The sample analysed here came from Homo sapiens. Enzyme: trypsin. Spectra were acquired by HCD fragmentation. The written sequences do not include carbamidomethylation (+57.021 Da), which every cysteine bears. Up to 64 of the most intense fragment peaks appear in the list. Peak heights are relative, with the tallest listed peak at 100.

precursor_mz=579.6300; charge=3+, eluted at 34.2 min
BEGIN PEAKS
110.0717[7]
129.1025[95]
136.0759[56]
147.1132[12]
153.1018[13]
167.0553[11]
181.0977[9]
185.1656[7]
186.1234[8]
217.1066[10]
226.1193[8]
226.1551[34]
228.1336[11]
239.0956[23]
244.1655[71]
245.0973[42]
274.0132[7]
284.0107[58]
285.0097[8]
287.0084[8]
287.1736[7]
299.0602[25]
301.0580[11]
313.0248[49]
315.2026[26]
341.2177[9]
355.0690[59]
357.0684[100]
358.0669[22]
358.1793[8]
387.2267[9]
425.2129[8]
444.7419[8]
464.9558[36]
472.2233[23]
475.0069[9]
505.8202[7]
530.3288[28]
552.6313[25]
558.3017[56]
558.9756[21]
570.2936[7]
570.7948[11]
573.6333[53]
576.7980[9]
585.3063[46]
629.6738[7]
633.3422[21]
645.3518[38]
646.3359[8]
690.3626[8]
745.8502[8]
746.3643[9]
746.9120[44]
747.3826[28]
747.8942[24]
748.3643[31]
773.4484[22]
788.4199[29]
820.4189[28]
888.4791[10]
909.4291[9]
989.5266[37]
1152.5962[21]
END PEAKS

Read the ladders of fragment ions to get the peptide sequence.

Precursor: m/z 579.6300; charge: 3+; neutral mass: 1735.868 Da.

y fragments, read from the C-terminus, starting with one water and one proton (19.018):
y1 147.1132: +128.0954 = K
y2 244.1655: +97.0523 = P
y ion 530.3288: +286.1633 = an open gap
y ion 645.3518: +115.0230 = D
y ion 773.4484: +128.0966 = K
y ion 888.4791: +115.0307 = D
y ion 989.5266: +101.0475 = T
y ion 1152.5962: +163.0696 = Y
Step from the last y ion to MH+: 584.28 = an open gap

b ions in order from the N-terminus, measured from a proton (1.007):
b2 245.0973: +244.0900 = tentatively M(+15.99) + P, order unknown
b3 358.1793: +113.0820 = L/I
b4 472.2233: +114.0440 = N
b5 585.3063: +113.0830 = L/I
b6 748.3643: +163.0580 = Y

So far the sequence reads [gap 244.0900]LNLYTDKD[gap 286.1633]PK, with masses in place of the unread parts. Leu and Ile weigh the same, so both are written L.

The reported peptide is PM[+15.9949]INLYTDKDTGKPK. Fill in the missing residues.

244.0900: PM[+15.9949], 244.088 by calculation
286.1633: TGK, 286.164 by calculation
Peptide mass: 1735.881 Da (calculated).

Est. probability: 0.90
Peak labels:
y1-H2O 129.1025
immonium Y 136.0759
y1 147.1132
b2-CH4SO 181.0977
int GK 186.1234
y2-H2O 226.1551
int IN 228.1336
y2 244.1655
b2 245.0973
int TGK 287.1736
int INL 341.2177
b3 358.1793
y7++ 387.2267
y8++ 444.7419
b4 472.2233
y5 530.3288
p-CH4SO+++ 558.3017
p-H2O+++ 573.6333
y10++ 576.7980
b5 585.3063
y11++ 633.3422
y6 645.3518
y12++ 690.3626
y13++ 746.9120
b13++ 747.3826
b6 748.3643
y7 773.4484
y14-CH4SO++ 788.4199
y14++ 820.4189
y8 888.4791
y9 989.5266
y10 1152.5962